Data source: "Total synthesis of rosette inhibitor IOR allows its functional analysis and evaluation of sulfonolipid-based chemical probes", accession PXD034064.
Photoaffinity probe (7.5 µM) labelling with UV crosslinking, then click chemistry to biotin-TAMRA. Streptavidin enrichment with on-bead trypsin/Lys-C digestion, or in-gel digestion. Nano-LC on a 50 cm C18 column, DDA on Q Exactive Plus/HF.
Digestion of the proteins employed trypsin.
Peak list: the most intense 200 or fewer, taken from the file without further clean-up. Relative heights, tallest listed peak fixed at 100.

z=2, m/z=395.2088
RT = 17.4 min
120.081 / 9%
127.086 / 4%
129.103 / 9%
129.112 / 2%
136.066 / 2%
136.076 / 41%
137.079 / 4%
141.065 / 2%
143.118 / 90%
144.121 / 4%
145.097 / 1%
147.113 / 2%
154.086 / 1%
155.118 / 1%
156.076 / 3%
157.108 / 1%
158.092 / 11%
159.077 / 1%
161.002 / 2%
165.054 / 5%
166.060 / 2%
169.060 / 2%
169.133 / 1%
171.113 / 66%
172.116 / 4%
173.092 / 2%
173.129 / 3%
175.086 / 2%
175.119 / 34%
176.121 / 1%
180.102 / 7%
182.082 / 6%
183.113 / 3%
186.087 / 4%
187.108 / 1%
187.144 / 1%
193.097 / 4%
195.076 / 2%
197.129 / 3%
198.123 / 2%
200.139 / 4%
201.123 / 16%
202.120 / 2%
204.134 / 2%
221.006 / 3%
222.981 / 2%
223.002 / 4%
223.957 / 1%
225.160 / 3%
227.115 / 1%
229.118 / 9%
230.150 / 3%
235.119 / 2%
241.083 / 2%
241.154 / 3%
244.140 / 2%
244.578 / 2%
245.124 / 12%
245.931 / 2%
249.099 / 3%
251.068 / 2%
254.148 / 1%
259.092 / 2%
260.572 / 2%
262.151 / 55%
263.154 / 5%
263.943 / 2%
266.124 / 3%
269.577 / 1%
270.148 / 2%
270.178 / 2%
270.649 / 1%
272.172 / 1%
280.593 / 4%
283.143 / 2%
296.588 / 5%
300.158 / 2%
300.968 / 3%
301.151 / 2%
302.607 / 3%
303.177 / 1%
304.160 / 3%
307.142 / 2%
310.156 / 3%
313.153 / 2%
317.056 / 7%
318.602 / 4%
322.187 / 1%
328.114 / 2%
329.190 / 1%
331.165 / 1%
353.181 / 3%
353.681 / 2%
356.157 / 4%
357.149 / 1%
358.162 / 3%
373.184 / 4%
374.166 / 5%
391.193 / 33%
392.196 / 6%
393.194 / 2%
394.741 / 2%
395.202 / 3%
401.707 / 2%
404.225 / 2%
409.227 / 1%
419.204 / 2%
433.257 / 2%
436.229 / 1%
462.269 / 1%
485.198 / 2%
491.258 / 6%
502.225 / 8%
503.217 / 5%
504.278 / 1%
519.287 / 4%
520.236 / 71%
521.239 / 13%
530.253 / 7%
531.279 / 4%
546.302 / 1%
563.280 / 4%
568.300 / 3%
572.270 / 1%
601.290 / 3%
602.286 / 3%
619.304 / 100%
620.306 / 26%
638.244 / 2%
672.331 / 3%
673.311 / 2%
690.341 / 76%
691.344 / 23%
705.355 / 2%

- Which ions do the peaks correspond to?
  y5 619.304, a2 143.118, y6 690.341, y4 520.236, b2 171.113, y2 262.151, y1 175.119, y3 391.193, y5 isotope 620.306, y6 isotope 691.344, internal VE-28 201.123, y4 isotope 521.239, y2-17 245.124, y1-17 158.092, internal VE 229.118, y4-18 502.225, y3 isotope 392.196, y3-17 374.166, y2 isotope 263.154, y3-18 373.184, b2 isotope 172.116, a2 isotope 144.121, internal VEE 358.162, y6-18 672.331, y5^2 310.156, y5-18 601.290, y6-17 673.311, internal AVE 300.158, internal EE 259.092, imm. R 129.112, y5-18^2 301.151, b3 270.178, y2-18 244.140, internal EE-18 241.083, y1-18 157.108, y1 isotope 176.121

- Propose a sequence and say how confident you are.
  VAVEESR
Est. probability: 0.99
Also possible: none found

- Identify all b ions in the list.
  b2 and b3.